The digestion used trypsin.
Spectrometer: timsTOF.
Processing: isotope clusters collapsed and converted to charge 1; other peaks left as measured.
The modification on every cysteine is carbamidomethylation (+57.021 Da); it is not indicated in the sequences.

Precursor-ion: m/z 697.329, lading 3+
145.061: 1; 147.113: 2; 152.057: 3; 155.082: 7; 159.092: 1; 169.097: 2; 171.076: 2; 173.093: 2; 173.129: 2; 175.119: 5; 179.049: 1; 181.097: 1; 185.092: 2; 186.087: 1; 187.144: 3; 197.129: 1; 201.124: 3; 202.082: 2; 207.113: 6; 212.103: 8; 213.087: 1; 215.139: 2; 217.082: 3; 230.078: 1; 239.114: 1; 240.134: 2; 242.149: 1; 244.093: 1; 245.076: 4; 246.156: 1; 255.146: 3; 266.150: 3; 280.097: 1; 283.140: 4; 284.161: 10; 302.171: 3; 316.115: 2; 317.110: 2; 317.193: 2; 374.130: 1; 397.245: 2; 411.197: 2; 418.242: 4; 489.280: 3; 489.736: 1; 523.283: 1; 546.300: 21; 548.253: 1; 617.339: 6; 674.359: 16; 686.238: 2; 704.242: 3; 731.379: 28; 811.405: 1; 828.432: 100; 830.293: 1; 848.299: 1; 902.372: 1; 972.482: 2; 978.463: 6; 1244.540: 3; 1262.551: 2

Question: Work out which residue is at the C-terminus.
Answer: Arginine, i.e. R.

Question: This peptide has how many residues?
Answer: The peptide has 25 residues.

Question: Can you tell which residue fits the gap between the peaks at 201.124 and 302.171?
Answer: The gap comes to 101.047. The residue that fits is threonine (T), residue mass 101.048.

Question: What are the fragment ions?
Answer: 175.119 y1, 246.156 y2, 317.193 y3, 418.242 y4, 489.280 y5, 546.300 y6, 617.339 y7, 674.359 y8, 731.379 y9, 828.432 y10, 972.482 y12, 201.124 b2, 302.171 b3, 1262.551 b15, 811.405 y10-17, 284.161 b3-18, 397.245 b4-18, 1244.540 b15-18, 173.129 a2, 145.061 internal-GS, 155.082 internal-PG, 173.093 internal-AT, 185.092 internal-SP, 186.087 internal-GGA, 187.144 internal-TL-28, 197.129 internal-TL-18, 202.082 internal-GSG, 212.103 internal-PGG, 215.139 internal-TL, 217.082 internal-ES, 230.078 internal-GGD, 244.093 internal-GGE, 283.140 internal-PGGA, 317.110 internal-SGGD, 411.197 internal-PGGAGA

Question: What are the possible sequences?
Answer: LSTLGSGGESGGDGSPGGAGATAAR 99%

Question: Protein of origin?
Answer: Membrane-associated progesterone receptor component 2 (Pgrmc2, Q80UU9), residues 10 to 34.